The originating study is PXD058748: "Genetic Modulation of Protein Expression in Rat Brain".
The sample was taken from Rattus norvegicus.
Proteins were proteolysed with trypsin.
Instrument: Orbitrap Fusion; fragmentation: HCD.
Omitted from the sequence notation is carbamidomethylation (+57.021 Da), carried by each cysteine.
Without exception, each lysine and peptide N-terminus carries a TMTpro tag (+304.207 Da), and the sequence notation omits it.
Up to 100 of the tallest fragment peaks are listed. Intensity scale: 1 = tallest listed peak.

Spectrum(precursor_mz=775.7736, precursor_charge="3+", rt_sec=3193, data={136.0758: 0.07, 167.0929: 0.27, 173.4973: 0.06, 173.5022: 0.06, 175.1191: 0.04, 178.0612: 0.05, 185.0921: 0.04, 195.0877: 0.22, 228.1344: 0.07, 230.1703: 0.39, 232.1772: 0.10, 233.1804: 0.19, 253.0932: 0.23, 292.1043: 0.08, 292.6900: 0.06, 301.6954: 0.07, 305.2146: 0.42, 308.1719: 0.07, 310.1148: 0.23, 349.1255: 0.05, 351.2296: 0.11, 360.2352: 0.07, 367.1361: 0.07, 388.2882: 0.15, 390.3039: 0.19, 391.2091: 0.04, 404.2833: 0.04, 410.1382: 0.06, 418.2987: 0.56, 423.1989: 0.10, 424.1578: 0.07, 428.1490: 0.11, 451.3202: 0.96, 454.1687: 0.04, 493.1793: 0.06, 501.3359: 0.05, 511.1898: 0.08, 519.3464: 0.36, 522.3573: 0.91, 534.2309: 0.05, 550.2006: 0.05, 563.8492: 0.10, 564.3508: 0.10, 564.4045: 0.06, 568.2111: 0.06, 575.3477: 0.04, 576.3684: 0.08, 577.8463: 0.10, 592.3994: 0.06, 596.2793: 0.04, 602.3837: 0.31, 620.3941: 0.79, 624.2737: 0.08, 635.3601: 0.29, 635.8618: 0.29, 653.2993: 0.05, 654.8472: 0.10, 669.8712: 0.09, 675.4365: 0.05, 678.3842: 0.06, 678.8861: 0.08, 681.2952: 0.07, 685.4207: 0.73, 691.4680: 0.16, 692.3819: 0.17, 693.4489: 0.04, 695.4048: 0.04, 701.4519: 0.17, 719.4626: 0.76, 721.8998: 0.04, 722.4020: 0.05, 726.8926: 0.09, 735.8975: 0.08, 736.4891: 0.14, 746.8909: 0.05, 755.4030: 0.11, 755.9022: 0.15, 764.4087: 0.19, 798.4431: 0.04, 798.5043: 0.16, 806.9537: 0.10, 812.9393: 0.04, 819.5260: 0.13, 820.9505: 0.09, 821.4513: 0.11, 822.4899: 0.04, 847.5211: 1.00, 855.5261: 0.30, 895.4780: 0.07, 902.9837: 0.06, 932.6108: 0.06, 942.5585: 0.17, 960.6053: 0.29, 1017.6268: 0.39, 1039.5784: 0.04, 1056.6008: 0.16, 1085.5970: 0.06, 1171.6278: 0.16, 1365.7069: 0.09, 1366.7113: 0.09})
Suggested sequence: LTTVQIGHDNSGLYAK
Posterior probability: 0.99
Modifications: only the fixed ones
Elemental formula: C91[13C]14H171N23[15N]4O31
Error: +0.2 ppm
Explained intensity: 78%
Bonds covered: 15 of 15
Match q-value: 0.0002
Protein match: DENN domain-containing protein 5A (Dennd5a, G3V7Q0)
Residues: 1008-1023
Identified fragments:
136.0758  immonium Y
167.0929  int(GH-CO)
195.0877  int(GH)
228.1344  int(VQ)
253.0932  int(HD)
305.2146  whole tag
308.1719  int(IGH)
310.1148  int(GHD)
367.1361  int(HDN)
390.3039  a1
418.2987  b1
423.1989  int(IGHD)
424.1578  int(GHDN)
451.3202  y1
454.1687  int(HDNS)
501.3359  b2-H2O
519.3464  b2
522.3573  y2
577.8463  b8^2
592.3994  a3
602.3837  b3-H2O
620.3941  b3
635.3601  b9^2
635.8618  b9^2 13C
654.8472  y9^2
685.4207  y3
691.4680  a4
692.3819  b10^2
701.4519  b4-H2O
719.4626  b4
726.8926  b11-H2O^2
735.8975  b11^2
755.4030  b12-H2O^2
755.9022  b12-NH3^2
764.4087  b12^2
798.5043  y4
819.5260  a5
820.9505  b13^2
821.4513  b13^2 13C
847.5211  b5
855.5261  y5
895.4780  y14-NH3^2
932.6108  a6
942.5585  y6
960.6053  b6
1017.6268  b7
1039.5784  y7-NH3
1056.6008  y7
1171.6278  y8
1365.7069  y10
1366.7113  y10 13C